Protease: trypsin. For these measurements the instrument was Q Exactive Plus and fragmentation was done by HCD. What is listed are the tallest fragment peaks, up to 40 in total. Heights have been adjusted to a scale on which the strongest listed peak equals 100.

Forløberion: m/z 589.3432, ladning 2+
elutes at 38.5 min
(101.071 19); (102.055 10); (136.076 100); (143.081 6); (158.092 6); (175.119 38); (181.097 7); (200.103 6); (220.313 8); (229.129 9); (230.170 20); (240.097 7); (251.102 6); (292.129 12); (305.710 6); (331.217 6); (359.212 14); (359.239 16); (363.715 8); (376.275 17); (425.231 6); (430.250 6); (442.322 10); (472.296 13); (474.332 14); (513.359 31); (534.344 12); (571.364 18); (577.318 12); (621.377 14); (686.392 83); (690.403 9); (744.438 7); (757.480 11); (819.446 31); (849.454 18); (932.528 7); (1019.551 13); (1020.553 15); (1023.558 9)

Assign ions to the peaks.
175.119: y1, 359.239: y3, 359.212: b1, 430.250: b2, 577.318: b3, 690.403: b4, 819.446: b5, 932.528: b6, 158.092: y1-NH3, 229.129: y2-NH3, 331.217: a1, 102.055: imm(E), 230.170: intact tag

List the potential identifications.
(+229.16)-EAFLEIAR - almost certain
Probable co-eluting peptide: (+229.16)-IVAPFEQESGTK(+229.16) [z=3] - 376.275: y1, 442.322: b2, 513.359: b3, 534.344: y3, 621.377: y4, 757.480: b5